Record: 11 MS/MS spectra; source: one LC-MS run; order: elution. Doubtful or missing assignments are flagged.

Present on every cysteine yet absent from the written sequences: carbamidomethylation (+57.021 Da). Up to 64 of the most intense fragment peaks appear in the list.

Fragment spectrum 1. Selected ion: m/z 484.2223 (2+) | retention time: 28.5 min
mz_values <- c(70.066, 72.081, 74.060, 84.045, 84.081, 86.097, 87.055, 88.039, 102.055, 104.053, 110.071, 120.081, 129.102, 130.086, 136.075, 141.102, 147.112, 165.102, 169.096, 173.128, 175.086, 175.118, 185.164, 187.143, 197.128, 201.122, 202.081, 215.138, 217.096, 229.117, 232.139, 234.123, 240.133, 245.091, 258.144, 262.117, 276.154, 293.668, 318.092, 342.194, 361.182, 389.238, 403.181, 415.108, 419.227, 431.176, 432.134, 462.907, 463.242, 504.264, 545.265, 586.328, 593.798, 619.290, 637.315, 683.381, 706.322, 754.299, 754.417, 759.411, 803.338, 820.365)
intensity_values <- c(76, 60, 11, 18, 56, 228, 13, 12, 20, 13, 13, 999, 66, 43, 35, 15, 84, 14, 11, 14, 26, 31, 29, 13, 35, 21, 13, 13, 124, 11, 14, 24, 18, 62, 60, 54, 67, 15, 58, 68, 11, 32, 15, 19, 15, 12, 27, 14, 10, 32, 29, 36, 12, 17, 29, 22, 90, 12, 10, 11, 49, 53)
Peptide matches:
* FNSDDIEK: 0.99
Monoisotopic mass: 966.4294 Da | Mass error: +0.6 ppm | Bond coverage: 7 of 7 | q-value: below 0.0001
Ion assignments:
imm(F) 120.081
imm(L/I) 86.097
y(6) 706.322
y(1) 147.112
y(2) 276.154
y(1)-H2O 129.102
b(2)-NH3 245.091
y(2)-H2O 258.144
internal-SDD 318.092
imm(K-NH3) 84.081
b(2) 262.117
y(7) 820.365
y(7)-NH3 803.338
y(1)-NH3 130.086
y(3) 389.238
y(4) 504.264
internal-NSDD 432.134
a(2) 234.123
internal-DI-CO 201.122
imm(E) 102.055
imm(E-H2O) 84.045
y(5) 619.290
imm(N) 87.055
internal-NS 202.081
internal-SDDI 431.176
imm(D) 88.039
internal-DI 229.117

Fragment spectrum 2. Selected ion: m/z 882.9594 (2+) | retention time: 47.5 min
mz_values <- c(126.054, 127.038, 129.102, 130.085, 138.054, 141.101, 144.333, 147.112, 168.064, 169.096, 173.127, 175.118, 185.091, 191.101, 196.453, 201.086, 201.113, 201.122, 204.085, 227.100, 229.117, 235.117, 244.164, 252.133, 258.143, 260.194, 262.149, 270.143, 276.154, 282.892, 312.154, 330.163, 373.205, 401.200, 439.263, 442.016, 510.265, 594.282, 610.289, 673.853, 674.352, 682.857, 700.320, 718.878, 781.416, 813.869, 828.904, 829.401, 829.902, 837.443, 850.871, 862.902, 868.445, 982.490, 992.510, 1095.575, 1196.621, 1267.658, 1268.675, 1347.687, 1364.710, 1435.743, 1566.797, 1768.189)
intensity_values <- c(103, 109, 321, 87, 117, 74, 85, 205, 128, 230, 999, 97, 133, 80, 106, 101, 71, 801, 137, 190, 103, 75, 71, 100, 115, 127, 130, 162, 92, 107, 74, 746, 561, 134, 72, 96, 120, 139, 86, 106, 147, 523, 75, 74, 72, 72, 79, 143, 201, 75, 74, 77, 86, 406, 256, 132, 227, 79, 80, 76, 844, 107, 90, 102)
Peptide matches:
* TVEAPATINSASLHPEK: 0.99
Monoisotopic mass: 1763.9054 Da | Mass error: -0.6 ppm | Bond coverage: 13 of 16 | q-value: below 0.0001
Ion assignments:
a(2) 173.127
y(13) 1364.710
b(2) 201.122
b(3) 330.163
y(3) 373.205
y(13)^2+ 682.857
y(9) 982.490
y(1)-H2O 129.102
internal-AP 169.096
y(11) 1196.621
y(1) 147.112
internal-PE 227.100
internal-PAT 270.143
y(13)-H2O^2+ isotope 674.352
b(4) 401.200
y(10) 1095.575
y(4) 510.265
y(2)-H2O 258.143
y(14) 1435.743
y(13)-H2O^2+ 673.853
internal-VE 229.117
internal-EA 201.086
internal-PAT-H2O 252.133
y(2) 276.154
y(1)-NH3 130.085
y(8) 868.445
y(12) 1267.658
y(13)-NH3 1347.687
internal-HP 235.117
b(3)-H2O 312.154
internal-AP-CO 141.101
y(7) 781.416

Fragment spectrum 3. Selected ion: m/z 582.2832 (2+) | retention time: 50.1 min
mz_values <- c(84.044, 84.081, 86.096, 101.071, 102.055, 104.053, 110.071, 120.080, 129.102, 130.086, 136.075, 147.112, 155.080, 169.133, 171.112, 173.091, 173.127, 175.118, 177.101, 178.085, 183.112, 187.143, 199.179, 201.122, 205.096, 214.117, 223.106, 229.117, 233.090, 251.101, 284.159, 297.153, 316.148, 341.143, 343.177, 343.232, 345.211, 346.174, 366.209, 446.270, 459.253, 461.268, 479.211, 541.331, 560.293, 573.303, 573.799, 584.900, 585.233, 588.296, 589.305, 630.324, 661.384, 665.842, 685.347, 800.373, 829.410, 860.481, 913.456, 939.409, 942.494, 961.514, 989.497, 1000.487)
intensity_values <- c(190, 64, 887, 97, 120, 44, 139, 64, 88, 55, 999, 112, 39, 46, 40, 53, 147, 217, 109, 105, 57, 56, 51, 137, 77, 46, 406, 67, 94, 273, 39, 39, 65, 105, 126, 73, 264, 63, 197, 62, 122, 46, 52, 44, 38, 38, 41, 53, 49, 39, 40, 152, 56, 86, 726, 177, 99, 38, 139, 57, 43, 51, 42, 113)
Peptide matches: unknown

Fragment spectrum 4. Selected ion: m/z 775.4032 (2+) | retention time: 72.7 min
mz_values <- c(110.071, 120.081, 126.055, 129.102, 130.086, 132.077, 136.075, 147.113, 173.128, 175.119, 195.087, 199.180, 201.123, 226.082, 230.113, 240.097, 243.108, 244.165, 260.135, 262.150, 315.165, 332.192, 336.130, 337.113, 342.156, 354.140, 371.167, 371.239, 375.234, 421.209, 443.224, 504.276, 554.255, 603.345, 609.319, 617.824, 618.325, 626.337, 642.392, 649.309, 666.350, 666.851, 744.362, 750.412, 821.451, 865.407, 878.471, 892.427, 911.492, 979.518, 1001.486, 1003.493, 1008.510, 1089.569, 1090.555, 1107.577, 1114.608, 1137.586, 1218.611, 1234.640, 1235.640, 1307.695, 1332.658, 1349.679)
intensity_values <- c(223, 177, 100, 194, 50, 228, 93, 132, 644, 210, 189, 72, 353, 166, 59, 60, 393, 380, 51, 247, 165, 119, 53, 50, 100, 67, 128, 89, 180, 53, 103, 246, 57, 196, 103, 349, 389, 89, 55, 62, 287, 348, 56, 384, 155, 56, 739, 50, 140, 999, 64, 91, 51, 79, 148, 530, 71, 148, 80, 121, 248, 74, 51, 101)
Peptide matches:
* SINQQTGAFVEISR: 0.99
Monoisotopic mass: 1548.7896 Da | Mass error: +1.4 ppm | Bond coverage: 12 of 13 | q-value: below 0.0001
Ion assignments:
y(9) 979.518
y(8) 878.471
a(2) 173.128
y(10) 1107.577
internal-NQ 243.108
y(11)^2+ 618.325
y(6) 750.412
b(2) 201.123
y(11) 1235.640
y(2) 262.150
y(4) 504.276
y(1) 175.119
y(5) 603.345
y(3) 375.234
imm(F) 120.081
b(3) 315.165
y(7) 821.451
y(10)-NH3 1090.555
internal-NQQ 371.167
y(11)-H2O^2+ 609.319
b(4) 443.224
y(12) 1349.679
y(11)-NH3 1218.611
y(10)-H2O 1089.569
internal-QT 230.113
b(5)-NH3 554.255
y(12)-NH3 1332.658

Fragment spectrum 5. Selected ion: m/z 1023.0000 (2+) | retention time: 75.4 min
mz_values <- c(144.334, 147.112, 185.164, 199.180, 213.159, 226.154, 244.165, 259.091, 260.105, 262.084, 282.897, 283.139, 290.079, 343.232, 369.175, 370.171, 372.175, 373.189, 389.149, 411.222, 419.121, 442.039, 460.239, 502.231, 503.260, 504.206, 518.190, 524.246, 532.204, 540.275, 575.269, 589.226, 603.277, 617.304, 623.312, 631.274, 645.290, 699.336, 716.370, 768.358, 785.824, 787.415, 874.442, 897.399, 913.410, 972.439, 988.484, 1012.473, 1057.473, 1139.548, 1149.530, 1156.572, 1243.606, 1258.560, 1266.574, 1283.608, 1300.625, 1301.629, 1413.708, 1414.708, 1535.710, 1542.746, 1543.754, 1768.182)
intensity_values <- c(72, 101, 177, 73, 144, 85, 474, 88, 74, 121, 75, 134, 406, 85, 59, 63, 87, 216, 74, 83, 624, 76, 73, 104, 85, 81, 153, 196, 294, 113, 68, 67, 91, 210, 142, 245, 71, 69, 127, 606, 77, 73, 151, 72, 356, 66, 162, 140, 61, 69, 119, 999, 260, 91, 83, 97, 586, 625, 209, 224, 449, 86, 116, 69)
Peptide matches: unknown

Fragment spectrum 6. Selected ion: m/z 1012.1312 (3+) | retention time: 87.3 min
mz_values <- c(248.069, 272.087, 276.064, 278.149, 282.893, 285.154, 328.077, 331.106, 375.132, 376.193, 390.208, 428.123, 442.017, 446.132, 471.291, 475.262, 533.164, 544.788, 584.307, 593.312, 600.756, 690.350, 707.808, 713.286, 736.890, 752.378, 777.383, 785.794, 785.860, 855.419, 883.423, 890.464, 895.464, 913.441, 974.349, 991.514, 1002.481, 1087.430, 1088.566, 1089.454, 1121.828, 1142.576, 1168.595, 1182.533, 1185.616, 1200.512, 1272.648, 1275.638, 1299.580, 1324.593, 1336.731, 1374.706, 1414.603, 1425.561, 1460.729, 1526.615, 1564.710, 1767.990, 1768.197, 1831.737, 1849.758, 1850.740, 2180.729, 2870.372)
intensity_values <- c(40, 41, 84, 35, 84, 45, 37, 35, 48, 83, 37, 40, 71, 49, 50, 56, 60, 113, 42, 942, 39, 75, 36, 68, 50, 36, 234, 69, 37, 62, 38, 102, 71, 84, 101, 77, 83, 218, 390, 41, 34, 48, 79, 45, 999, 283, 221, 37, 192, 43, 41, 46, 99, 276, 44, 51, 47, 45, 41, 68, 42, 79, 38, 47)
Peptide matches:
* AMSEDTHSDLIVDCSTSPPTLSNTVSNR: 0.99
Monoisotopic mass: 3033.3655 Da | Mass error: +2.1 ppm | Bond coverage: 15 of 27 | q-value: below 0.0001
Ion assignments:
y(11) 1185.616
y(11)^2+ 593.312
y(10) 1088.566
b(11) 1200.512
y(7) 777.383
y(12) 1272.648
b(10) 1087.430
b(12) 1299.580
y(10)^2+ 544.788
y(8) 890.464
b(9) 974.349
b(13) 1414.603
internal-DC 276.064
y(3) 376.193
y(11)-NH3 1168.595
y(9) 991.514
y(6) 690.350
b(17)-H2O 1831.737
y(4) 475.262
internal-VDC 375.132
y(14) 1460.729
y(11)-H2O^2+ 584.307
b(17) 1849.758
internal-CS 248.069
b(11)^2+ 600.756
b(13)^2+ 707.808

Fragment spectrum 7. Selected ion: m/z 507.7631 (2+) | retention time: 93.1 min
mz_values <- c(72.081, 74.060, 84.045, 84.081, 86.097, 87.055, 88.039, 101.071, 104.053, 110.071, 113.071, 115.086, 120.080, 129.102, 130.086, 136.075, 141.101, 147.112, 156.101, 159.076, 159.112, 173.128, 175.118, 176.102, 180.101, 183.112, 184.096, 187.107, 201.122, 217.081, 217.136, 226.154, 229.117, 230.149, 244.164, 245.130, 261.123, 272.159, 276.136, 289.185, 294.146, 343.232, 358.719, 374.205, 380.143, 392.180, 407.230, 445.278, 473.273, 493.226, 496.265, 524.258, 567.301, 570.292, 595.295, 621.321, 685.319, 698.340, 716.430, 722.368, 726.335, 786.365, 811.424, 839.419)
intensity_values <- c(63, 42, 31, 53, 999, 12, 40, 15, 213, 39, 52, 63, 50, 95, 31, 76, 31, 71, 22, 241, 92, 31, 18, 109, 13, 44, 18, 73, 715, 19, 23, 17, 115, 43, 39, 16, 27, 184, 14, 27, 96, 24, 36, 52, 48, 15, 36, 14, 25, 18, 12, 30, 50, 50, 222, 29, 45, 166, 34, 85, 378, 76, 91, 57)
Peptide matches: no peptide assigned

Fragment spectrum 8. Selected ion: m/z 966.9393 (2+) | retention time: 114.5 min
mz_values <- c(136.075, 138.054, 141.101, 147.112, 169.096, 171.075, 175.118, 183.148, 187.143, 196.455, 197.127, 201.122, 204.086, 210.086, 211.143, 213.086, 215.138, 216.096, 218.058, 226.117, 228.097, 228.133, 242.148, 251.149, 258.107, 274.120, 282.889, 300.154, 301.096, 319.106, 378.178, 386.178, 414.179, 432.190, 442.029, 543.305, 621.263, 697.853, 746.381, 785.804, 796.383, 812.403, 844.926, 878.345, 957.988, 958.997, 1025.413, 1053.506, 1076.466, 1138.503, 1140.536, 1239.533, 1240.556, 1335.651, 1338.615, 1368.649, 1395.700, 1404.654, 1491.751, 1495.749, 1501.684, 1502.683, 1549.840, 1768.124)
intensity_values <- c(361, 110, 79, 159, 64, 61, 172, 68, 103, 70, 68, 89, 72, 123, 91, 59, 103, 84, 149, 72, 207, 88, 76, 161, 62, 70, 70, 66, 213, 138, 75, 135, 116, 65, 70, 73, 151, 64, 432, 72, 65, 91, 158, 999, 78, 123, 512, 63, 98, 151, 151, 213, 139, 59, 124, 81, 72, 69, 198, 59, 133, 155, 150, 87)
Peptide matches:
* GCTIYVTLFPCNECAK: 0.99
Monoisotopic mass: 1931.8580 Da | Mass error: +3.1 ppm | Bond coverage: 11 of 15 | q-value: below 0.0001
Ion assignments:
y(7) 878.345
y(8) 1025.413
imm(Y) 136.075
y(10) 1239.533
b(3)-H2O 301.096
y(1) 147.112
y(12) isotope 1502.683
y(5) 621.263
y(9) 1138.503
b(2) 218.058
b(3) 319.106
y(12) 1501.684
y(11) 1338.615
b(4)-H2O 414.179
internal-TI-CO 187.143
internal-TI 215.138
y(2)-NH3 201.122
y(3) 378.178
internal-TI-H2O 197.127
b(4) 432.190

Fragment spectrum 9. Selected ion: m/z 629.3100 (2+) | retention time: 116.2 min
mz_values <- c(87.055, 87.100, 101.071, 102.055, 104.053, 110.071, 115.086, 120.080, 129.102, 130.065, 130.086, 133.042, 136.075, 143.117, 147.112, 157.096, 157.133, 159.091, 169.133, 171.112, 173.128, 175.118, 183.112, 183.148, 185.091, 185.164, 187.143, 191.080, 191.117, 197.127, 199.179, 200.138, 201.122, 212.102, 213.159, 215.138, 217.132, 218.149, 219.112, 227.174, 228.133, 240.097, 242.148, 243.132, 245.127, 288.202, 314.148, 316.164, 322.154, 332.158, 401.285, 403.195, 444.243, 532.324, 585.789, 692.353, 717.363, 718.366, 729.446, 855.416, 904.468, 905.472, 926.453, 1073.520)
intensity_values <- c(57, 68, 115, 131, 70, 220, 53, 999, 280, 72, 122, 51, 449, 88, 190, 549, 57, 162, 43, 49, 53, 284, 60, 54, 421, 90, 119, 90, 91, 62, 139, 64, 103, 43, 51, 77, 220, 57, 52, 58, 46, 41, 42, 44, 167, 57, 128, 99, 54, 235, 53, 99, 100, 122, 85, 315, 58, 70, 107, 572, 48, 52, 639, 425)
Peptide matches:
* SPFAYCMLIR: 0.99
Monoisotopic mass: 1256.6046 Da | Mass error: +0.7 ppm | Bond coverage: 9 of 9 | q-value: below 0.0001
Ion assignments:
imm(F) 120.080
y(7) 926.453
y(6) 855.416
a(2) 157.096
imm(Y) 136.075
y(8) 1073.520
b(2) 185.091
y(5) 692.353
y(1) 175.118
b(3) 332.158
internal-PF-CO 217.132
internal-PF 245.127
internal-LI-CO 199.179
b(3)-H2O 314.148
y(4) 532.324
internal-PFA 316.164
b(4) 403.195
internal-FA-CO 191.117
y(9)^2+ 585.789
imm(M) 104.053
internal-LI 227.174
y(2) 288.202
y(3) 401.285
internal-FA 219.112
imm(C(cam)) 133.042

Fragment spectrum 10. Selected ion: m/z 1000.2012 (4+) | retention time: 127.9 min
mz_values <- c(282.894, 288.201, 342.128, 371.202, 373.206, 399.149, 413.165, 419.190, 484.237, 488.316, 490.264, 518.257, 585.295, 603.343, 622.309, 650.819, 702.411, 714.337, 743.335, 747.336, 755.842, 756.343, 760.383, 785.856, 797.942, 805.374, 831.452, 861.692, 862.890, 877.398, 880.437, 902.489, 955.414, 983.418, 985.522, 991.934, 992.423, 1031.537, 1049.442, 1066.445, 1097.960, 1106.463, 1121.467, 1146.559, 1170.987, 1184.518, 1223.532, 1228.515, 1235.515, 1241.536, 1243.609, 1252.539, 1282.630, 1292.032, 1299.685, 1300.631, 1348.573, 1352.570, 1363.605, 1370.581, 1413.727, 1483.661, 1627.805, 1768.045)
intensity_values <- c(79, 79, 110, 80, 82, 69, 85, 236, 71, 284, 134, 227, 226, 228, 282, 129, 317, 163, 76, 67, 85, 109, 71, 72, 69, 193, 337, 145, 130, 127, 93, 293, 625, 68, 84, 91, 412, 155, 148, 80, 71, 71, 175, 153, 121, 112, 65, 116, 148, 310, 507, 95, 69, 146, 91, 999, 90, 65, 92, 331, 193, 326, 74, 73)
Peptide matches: no reliable match

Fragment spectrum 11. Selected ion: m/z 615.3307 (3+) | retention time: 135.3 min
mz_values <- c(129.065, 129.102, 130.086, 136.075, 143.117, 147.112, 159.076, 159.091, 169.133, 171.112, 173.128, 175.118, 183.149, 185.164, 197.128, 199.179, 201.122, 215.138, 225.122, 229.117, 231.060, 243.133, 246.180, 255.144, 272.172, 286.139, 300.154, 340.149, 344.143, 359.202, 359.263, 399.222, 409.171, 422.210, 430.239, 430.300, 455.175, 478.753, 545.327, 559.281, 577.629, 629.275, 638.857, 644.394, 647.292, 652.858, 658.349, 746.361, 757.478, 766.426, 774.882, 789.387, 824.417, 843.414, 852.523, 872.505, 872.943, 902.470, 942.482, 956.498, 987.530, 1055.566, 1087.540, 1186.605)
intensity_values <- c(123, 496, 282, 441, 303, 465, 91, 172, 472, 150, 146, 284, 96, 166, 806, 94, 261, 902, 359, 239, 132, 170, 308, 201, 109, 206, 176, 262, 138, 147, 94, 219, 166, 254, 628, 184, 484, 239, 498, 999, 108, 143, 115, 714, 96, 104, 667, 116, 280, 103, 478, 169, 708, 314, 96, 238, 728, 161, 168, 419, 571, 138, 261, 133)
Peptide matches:
* ASRKPLSSDLSVGEAGNR: 0.35
Ion assignments:
y(1) 175.118
y(8) 789.387
b(9) 942.482
y(9) 902.470
b(10) 1055.566
b(2) 159.076
Probable co-eluting peptide: ELDDLVDAIVK (2+), giving y(1) 147.112, b(2) 243.133, y(2) 246.180, y(3) 359.263, y(4) 430.300, y(5) 545.327, y(6) 644.394, y(7) 757.478, y(8) 872.505, y(9) 987.530

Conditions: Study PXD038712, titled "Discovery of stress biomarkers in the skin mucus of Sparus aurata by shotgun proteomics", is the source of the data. Organism of origin: Sparus aurata. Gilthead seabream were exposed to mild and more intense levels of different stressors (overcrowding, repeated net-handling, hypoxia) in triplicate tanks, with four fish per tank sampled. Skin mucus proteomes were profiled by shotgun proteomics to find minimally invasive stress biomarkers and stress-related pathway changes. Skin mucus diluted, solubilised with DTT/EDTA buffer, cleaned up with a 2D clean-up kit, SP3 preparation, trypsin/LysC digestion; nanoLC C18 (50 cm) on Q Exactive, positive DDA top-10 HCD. Sample conditions: material: skin mucus; treatment: hypoxia. The enzyme used for digestion was trypsin. MS used: Q Exactive.